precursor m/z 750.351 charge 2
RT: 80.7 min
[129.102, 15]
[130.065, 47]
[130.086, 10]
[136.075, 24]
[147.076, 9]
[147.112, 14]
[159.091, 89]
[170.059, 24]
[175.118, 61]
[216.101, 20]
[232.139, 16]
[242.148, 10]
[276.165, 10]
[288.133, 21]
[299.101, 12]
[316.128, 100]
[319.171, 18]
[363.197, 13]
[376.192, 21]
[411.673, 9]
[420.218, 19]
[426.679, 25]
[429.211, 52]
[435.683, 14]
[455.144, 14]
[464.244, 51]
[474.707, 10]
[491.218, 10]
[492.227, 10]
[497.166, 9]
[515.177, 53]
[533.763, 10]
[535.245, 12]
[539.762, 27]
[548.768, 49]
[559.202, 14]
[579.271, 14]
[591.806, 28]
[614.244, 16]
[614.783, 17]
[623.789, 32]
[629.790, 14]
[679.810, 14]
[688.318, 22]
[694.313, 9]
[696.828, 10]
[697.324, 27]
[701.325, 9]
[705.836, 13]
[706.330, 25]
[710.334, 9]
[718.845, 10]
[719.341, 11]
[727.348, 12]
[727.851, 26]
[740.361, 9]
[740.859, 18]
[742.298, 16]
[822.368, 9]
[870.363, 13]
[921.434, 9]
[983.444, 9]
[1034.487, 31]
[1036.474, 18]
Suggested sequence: no peptide assigned

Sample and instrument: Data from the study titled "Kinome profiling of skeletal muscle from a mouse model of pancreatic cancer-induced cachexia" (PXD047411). The sample was obtained from Mus musculus. Recorded for this sample: strain: C57BL/6J; material: quadriceps muscle; extract: multiplexed kinase inhibitor bead enrichment. The sample was digested using trypsin. Precursors were fragmented using HCD; instrument: Q Exactive HF.